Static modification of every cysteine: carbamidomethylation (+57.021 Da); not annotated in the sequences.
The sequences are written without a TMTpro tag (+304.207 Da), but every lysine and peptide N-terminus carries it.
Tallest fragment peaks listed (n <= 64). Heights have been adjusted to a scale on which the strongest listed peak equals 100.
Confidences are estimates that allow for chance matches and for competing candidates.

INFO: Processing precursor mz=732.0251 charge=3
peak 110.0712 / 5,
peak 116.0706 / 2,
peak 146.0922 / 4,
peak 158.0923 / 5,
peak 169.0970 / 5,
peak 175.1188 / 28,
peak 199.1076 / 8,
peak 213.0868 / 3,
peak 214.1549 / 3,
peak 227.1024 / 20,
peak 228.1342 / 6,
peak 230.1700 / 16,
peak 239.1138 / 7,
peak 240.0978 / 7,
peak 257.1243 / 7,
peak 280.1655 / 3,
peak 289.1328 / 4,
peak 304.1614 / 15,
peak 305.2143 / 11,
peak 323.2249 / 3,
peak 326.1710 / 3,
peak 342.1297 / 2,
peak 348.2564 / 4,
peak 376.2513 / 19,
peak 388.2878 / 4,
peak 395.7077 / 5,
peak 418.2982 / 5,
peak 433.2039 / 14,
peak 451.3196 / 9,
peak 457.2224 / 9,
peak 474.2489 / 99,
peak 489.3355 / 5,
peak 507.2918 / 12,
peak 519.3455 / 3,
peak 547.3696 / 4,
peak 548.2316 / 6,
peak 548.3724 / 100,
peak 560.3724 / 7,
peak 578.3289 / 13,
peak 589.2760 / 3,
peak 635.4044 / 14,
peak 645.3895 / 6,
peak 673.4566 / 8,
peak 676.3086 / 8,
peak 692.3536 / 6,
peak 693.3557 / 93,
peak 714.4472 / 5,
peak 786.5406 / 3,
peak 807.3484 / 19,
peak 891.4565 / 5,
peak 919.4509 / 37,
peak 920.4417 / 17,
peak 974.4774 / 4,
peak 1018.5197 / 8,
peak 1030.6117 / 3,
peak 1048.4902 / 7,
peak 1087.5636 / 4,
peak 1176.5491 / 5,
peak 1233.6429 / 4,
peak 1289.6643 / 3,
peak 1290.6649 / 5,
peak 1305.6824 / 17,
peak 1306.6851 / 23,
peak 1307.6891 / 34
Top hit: AMADPEVQQIMSDPAMR
ID confidence: very high, 99%
Modified residues: only the fixed ones
Chemical formula: C85[13C]7H153N23[15N]2O30S3
Calculated monoisotopic mass: 2193.0553 Da
Share of listed intensity explained: 54%
Bond coverage: 12 of 16
From protein: Stress-induced-phosphoprotein 1 (STIP1, P31948)
Location: 489-505
Precursor neutral mass: 2193.053 Da
Peaks accounted for:
158.0923: y1-NH3
169.0970: internal PA
175.1188: y1
199.1076: internal PE-CO
213.0868: internal DP
227.1024: internal PE
228.1342: internal VQ
257.1243: internal QQ
289.1328: y2-NH3
305.2143: tag ion
326.1710: internal PEV
342.1297: internal DPE
348.2564: a1
376.2513: b1
457.2224: y4-NH3
474.2489: y4
507.2918: b2
578.3289: b3
589.2760: y5
676.3086: y6
693.3557: b4
807.3484: y7
891.4565: a6
919.4509: b6
1018.5197: b7
1048.4902: y9
1176.5491: y10

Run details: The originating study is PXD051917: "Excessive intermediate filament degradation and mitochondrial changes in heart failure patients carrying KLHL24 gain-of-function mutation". The biological material was derived from Homo sapiens. Proteolytic enzyme: trypsin. Mass spectrometer: Orbitrap Exploris 480. Fragmentation method: HCD.